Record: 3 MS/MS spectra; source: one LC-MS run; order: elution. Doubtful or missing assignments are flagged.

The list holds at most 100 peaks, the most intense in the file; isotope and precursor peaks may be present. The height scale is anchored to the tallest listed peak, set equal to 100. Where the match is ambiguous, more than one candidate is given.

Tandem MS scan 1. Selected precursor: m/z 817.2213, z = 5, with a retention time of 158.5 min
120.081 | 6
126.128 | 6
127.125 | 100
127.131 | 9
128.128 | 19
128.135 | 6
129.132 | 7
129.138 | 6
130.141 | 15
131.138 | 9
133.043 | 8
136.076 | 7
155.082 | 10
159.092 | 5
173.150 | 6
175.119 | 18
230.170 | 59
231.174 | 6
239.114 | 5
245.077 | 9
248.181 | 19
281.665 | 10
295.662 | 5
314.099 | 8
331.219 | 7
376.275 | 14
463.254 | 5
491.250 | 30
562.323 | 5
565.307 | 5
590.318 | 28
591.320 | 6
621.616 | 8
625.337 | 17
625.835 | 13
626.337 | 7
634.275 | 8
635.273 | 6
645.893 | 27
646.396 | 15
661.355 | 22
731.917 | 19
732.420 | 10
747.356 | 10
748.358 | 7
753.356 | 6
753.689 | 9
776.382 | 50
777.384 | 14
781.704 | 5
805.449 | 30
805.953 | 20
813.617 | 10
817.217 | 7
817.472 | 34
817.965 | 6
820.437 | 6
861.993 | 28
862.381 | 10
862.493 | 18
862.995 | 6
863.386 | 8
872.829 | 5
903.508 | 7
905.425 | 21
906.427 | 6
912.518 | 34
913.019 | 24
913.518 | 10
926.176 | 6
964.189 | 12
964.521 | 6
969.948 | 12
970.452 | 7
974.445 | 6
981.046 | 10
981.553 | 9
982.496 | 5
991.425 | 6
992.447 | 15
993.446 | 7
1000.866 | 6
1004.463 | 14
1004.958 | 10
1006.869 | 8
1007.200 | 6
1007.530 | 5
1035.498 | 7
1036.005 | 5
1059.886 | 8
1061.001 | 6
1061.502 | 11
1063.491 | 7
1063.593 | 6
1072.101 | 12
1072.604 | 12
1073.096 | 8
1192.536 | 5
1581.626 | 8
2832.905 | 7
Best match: unassigned

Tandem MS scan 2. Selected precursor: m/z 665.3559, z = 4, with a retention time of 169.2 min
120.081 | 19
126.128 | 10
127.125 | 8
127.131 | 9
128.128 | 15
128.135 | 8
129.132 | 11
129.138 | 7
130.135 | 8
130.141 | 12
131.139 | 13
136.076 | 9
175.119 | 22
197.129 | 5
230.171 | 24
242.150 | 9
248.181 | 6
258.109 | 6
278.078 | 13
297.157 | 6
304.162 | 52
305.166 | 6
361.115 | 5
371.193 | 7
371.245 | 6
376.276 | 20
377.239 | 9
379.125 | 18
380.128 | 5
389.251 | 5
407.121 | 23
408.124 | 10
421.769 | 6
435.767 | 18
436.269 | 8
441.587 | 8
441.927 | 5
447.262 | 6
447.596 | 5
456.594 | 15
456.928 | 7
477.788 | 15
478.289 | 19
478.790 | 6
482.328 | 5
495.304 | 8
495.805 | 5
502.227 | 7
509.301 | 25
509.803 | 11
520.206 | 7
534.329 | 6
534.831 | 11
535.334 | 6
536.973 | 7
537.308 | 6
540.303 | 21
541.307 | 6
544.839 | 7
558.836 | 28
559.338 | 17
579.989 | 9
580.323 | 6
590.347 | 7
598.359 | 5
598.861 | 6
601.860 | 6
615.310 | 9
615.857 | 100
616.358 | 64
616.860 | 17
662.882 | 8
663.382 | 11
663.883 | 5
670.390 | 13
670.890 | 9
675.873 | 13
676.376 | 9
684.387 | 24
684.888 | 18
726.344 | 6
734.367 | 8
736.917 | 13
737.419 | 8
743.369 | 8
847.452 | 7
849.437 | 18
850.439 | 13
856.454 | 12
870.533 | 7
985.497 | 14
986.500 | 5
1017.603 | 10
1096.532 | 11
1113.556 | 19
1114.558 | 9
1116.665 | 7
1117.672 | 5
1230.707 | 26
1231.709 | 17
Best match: [+229.1629]-RLLEEFVNHIQELQIM[+15.9949]DER with an M+1 precursor [confident]
Mods: a TMT 6/10/11-plex tag on the N-terminus and oxidation on M16
Residues the ladder does not order: R1-E4, I10-Q11, L13-D17
Ion assignments: [(120.081, "immonium F"), (126.128, "reporter ion"), (127.125, "reporter ion"), (127.131, "reporter ion"), (128.128, "reporter ion"), (128.135, "reporter ion"), (129.132, "reporter ion"), (129.138, "reporter ion"), (130.135, "reporter ion"), (130.141, "reporter ion"), (131.139, "reporter ion"), (175.119, "y1"), (230.171, "whole tag"), (242.150, "int. IQ"), (258.109, "int. QE"), (304.162, "y2"), (305.166, "y2 iso1"), (371.193, "int. IQE"), (371.245, "b4^2"), (435.767, "b5^2"), (436.269, "b5^2 iso1"), (456.594, "b9^3"), (456.928, "b9^3 iso1"), (482.328, "b2-NH3"), (502.227, "y4-CH4SO"), (509.301, "b6^2"), (509.803, "b6^2 iso1"), (536.973, "b11^3"), (537.308, "b11^3 iso1"), (558.836, "b7^2"), (559.338, "b7^2 iso1"), (579.989, "b12^3"), (580.323, "b12^3 iso1"), (615.310, "y5-CH4SO"), (615.857, "b8^2"), (616.358, "b8^2 iso1"), (616.860, "b8^2 iso2"), (675.873, "b9-NH3^2"), (676.376, "b9-NH3^2 iso1"), (684.387, "b9^2"), (684.888, "b9^2 iso1"), (743.369, "y6-CH4SO"), (856.454, "y7-CH4SO"), (870.533, "b5"), (985.497, "y8-CH4SO"), (986.500, "y8-CH4SO iso1"), (1017.603, "b6"), (1113.556, "y9-CH4SO"), (1114.558, "y9-CH4SO iso1"), (1116.665, "b7"), (1117.672, "b7 iso1"), (1230.707, "b8"), (1231.709, "b8 iso1")]

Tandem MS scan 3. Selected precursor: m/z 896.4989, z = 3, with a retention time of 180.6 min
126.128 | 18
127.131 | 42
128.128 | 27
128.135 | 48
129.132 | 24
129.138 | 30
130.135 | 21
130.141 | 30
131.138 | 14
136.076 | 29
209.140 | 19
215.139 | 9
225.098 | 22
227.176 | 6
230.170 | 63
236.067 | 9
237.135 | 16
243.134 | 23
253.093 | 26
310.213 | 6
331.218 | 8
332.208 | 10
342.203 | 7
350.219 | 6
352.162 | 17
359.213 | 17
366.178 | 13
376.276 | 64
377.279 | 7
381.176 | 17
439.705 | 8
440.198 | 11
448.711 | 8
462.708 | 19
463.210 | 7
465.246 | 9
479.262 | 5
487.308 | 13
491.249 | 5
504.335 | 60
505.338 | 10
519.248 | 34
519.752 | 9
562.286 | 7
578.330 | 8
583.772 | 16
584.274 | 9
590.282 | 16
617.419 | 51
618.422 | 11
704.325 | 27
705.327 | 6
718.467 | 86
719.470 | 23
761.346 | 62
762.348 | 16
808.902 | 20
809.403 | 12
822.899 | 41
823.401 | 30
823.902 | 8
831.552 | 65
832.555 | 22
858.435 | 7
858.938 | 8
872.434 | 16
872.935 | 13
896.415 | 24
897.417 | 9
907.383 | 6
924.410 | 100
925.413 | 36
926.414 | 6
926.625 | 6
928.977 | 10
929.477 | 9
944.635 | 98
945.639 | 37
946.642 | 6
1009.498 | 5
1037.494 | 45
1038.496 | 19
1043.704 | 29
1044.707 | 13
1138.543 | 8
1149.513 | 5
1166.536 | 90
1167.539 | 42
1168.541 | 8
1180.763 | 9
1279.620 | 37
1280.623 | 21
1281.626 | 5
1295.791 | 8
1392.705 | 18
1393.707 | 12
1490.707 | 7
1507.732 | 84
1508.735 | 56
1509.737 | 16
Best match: [+229.1629]-EC[+57.0215]ANGYLELLDHVLLTLQK[+229.1629] [confident]
Mods: a TMT 6/10/11-plex tag on the N-terminus, carbamidomethylation on C2 and a TMT 6/10/11-plex tag on K19
Residues the ladder does not order: none
Ion assignments: [(126.128, "reporter ion"), (127.131, "reporter ion"), (128.128, "reporter ion"), (128.135, "reporter ion"), (129.132, "reporter ion"), (129.138, "reporter ion"), (130.135, "reporter ion"), (130.141, "reporter ion"), (131.138, "reporter ion"), (136.076, "immonium Y"), (209.140, "int. HV-CO"), (215.139, "int. LT"), (225.098, "int. DH-CO"), (227.176, "int. LL"), (230.170, "whole tag"), (237.135, "int. HV"), (243.134, "int. LE"), (253.093, "int. DH"), (331.218, "a1"), (342.203, "int. LLD"), (350.219, "int. HVL"), (352.162, "int. DHV"), (359.213, "b1"), (366.178, "int. LDH"), (376.276, "y1"), (377.279, "y1 iso1"), (465.246, "int. LDHV"), (479.262, "int. LLDH"), (487.308, "y2-NH3"), (491.249, "a2"), (504.335, "y2"), (505.338, "y2 iso1"), (519.248, "b2"), (562.286, "a3"), (590.282, "b3"), (617.419, "y3"), (618.422, "y3 iso1"), (704.325, "b4"), (705.327, "b4 iso1"), (718.467, "y4"), (719.470, "y4 iso1"), (761.346, "b5"), (762.348, "b5 iso1"), (822.899, "b12^2"), (823.401, "b12^2 iso1"), (823.902, "b12^2 iso2"), (831.552, "y5"), (832.555, "y5 iso1"), (872.434, "b13^2"), (872.935, "b13^2 iso1"), (896.415, "a6"), (897.417, "a6 iso1"), (907.383, "b6-NH3"), (924.410, "b6"), (925.413, "b6 iso1"), (926.414, "b6 iso2"), (926.625, "y6-H2O"), (928.977, "b14^2"), (929.477, "b14^2 iso1"), (944.635, "y6"), (945.639, "y6 iso1"), (946.642, "y6 iso2"), (1009.498, "a7"), (1037.494, "b7"), (1038.496, "b7 iso1"), (1043.704, "y7"), (1044.707, "y7 iso1"), (1138.543, "a8"), (1149.513, "b8-NH3"), (1166.536, "b8"), (1167.539, "b8 iso1"), (1168.541, "b8 iso2"), (1180.763, "y8"), (1279.620, "b9"), (1280.623, "b9 iso1"), (1281.626, "b9 iso2"), (1295.791, "y9"), (1392.705, "b10"), (1393.707, "b10 iso1"), (1490.707, "b11-NH3"), (1507.732, "b11"), (1508.735, "b11 iso1"), (1509.737, "b11 iso2")]

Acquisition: Species: Homo sapiens. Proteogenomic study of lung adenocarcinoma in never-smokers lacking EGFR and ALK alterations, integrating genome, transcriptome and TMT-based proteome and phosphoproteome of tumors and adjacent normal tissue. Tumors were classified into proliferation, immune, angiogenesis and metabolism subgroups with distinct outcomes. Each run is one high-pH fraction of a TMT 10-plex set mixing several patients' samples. Recorded for this sample: material: lung tissue; clinical group: never-smoker lung adenocarcinoma without EGFR or ALK alteration; extract: tryptic peptides, high-pH reversed-phase fraction, global proteome; fraction: 17. Protein digestion was performed with trypsin. Setup: Q Exactive, HCD.